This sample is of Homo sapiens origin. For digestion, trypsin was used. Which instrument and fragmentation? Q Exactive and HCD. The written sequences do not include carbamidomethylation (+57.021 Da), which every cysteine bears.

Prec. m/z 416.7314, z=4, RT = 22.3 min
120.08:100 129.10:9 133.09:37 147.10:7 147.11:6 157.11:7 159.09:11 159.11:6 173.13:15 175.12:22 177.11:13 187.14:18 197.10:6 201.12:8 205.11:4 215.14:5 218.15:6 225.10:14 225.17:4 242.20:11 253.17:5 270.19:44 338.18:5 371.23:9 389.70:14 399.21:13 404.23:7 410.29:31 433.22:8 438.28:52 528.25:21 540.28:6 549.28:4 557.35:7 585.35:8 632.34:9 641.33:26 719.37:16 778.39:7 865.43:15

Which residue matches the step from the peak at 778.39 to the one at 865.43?
A residue mass of 87.03, that of serine (S), matches the observed gap of 87.04.

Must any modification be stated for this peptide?
No, none.

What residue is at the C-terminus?
Arginine, i.e. R.

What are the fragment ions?
y1 at 175.12, y3 at 399.21, y4 at 528.25, y5 at 641.33, y6 at 778.39, y6²⁺ at 389.70, y7 at 865.43, y7²⁺ at 433.22, y9²⁺ at 540.28, b2 at 270.19, b4 at 438.28, b5 at 585.35, y1-H2O at 157.11, b2-NH3 at 253.17, a2 at 242.20, a4 at 410.29, a5 at 557.35, int. LS-CO at 173.13, int. TL-CO at 187.14, int. SH-CO at 197.10, int. LS at 201.12, int. TL at 215.14, int. SH at 225.10, int. LSH at 338.18, immonium F at 120.08

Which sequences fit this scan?
RLPAFTLSHLESHR - 99%

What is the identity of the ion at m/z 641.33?
The peak at m/z 641.33 is y5: the last 5 residues (LESHR), charge 1+.

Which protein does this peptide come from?
BOS complex subunit NCLN (NCLN, Q969V3), residues 379 to 392.

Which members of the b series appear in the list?
b2, b4 and b5.